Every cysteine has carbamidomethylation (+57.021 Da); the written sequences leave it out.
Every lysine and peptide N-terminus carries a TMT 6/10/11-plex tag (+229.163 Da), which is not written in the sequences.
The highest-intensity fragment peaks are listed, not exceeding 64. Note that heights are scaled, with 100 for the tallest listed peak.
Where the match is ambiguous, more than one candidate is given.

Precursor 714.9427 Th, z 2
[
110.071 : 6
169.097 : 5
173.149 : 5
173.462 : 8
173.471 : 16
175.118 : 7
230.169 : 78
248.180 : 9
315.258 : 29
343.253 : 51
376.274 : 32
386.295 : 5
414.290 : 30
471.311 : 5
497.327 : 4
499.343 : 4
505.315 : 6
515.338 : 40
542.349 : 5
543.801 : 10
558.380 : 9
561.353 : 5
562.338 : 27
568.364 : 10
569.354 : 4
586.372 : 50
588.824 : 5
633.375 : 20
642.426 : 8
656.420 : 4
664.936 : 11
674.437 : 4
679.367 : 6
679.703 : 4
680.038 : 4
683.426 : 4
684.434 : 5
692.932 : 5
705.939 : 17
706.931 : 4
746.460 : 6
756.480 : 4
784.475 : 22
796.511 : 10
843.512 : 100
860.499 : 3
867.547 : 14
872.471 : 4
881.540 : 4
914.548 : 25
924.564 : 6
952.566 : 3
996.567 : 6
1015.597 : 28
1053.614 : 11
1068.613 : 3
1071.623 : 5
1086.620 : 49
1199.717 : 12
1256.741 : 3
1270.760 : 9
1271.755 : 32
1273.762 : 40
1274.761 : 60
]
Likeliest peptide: LATAPLAGEK 99%
PTMs: only the fixed ones
Monoisotopic mass: 1427.8754 Da
Order not shown by the fragments: none
Fragment annotation:
* 169.10 = AP internal
* 230.17 = cleaved tag
* 315.26 = a1+
* 343.25 = b1+
* 376.27 = y1+
* 386.30 = a2+
* 414.29 = b2+
* 497.33 = b3-H2O+
* 505.32 = y2+
* 515.34 = b3+
* 558.38 = a4+
* 562.34 = y3+
* 568.36 = b4-H2O+
* 586.37 = b4+
* 633.38 = y4+
* 683.43 = b5+
* 705.94 = precursor-H2O++
* 746.46 = y5+
* 796.51 = b6+
* 843.51 = y6+
* 867.55 = b7+
* 914.55 = y7+
* 924.56 = b8+
* 1015.60 = y8+
* 1053.61 = b9+
* 1068.61 = y9-H2O+

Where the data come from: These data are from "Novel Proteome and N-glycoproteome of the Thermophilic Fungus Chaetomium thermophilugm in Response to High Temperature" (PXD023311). In terms of species, the sample is from Thermochaetoides thermophila. Sample conditions: strain: CGMCC 3.17990; material: mycelium; medium: CCM medium; time: 3 days growth; temperature: 30, 50 and 55 °C mixed in one TMT set; fraction: 10. Digest: trypsin. Fragmentation by HCD; spectra measured on Q Exactive Plus.